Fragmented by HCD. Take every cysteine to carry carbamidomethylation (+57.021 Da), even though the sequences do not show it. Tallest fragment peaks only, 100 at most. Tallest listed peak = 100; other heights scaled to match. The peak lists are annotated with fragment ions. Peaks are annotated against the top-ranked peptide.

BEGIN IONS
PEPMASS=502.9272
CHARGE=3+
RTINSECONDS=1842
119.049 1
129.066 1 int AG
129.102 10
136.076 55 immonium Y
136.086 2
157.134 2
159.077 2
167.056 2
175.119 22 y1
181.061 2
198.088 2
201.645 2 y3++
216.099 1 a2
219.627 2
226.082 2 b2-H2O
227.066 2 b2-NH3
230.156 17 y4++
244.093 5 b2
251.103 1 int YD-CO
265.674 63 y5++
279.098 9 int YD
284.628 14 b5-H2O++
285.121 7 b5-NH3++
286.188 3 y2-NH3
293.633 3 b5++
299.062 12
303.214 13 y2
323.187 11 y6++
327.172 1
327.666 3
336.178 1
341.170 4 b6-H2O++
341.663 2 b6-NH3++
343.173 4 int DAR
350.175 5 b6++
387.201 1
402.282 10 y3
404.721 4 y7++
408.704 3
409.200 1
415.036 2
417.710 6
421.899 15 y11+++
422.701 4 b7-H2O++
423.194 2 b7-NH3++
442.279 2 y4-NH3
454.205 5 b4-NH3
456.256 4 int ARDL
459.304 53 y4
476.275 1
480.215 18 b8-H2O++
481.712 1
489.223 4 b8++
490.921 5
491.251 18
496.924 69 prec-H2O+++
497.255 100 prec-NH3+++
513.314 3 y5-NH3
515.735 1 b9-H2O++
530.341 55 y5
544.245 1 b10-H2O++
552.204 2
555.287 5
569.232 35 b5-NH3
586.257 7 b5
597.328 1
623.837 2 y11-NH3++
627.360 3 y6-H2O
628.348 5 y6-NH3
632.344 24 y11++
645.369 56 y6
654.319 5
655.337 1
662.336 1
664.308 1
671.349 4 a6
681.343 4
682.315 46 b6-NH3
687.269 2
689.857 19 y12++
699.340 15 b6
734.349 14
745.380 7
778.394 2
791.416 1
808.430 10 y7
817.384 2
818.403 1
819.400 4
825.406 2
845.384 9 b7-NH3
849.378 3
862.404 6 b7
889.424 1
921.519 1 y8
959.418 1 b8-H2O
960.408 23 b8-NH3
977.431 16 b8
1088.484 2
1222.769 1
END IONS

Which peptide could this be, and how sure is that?
QDARDLYDAGVKR (confidence 99%)